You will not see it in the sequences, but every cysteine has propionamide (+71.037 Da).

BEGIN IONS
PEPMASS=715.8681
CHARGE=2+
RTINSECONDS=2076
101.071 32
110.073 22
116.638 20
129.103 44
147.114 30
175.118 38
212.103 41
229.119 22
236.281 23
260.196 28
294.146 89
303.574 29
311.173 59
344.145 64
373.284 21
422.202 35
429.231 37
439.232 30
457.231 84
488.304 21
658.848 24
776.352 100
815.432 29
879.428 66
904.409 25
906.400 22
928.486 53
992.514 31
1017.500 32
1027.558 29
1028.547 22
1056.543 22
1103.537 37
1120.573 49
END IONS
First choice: NPVQISQEQLM[+15.9949]K, very strong, 99%
Monoisotopic mass: 1429.7235 Da
Intensity explained: 45%
Bonds covered: 7 of 11
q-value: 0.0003
Protein: Carbonic anhydrase (CA12, F1MPL2)
Protein's organism: Bos taurus
Order not fixed by the main ion series: S6-L10
Identified fragments: [(294.146, "y2"), (879.428, "y7"), (311.173, "b3"), (1120.573, "y9"), (129.103, "y1-H2O"), (212.103, "b2"), (1103.537, "y9-NH3"), (422.202, "b4-NH3"), (101.071, "imm. Q"), (992.514, "y8"), (147.114, "y1"), (439.232, "b4"), (815.432, "y7-CH4SO"), (658.848, "y11++")]
Looks chimeric with: KNTAVQAGSAVVLQGGEETQR (3+), giving y1 175.118, y7 776.352, b10 928.486, y9 1017.500, b11 1027.558

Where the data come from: The sample under study is from Bos taurus. Sample conditions: strain: German Holstein; material: kidney cortex and medulla; medium: total mixed ration, 15% crude protein. Digest: trypsin. The spectra were recorded on Q Exactive HF.